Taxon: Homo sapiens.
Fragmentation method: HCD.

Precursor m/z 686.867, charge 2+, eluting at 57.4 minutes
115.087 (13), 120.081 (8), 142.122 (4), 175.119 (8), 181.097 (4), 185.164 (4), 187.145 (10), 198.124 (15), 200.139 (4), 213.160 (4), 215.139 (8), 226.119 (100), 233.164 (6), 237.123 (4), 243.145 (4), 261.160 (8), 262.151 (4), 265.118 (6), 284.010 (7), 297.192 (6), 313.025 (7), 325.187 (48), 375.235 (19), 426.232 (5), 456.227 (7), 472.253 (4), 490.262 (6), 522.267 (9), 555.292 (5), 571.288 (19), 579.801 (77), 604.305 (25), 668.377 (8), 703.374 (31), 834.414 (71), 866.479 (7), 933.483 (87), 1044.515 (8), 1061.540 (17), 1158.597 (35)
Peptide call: LTPQVMVNDLSR 99%
Monoisotopic mass: 1371.7180 Da
Explained intensity: 85%
Bonds covered: 10 of 11
Protein: Fanconi anemia group M protein (FANCM, Q8IYD8)
Protein positions: 189-200
Protein's organism: Homo sapiens
Residues whose order the peaks leave open: L1-T2
Peak identities: y1 at 175.119, a2 at 187.145, PQ-CO internal at 198.124, b2 at 215.139, PQ internal at 226.119, y2 at 262.151, PQV internal at 325.187, y3 at 375.235, TPQV internal at 426.232, PQVM internal at 456.227, y4-H2O at 472.253, y4 at 490.262, y9-H2O^2 at 522.267, y10-NH3^2 at 571.288, y10^2 at 579.801, y5 at 604.305, y6 at 703.374, y7 at 834.414, y8 at 933.483, y9-NH3 at 1044.515, y9 at 1061.540, y10 at 1158.597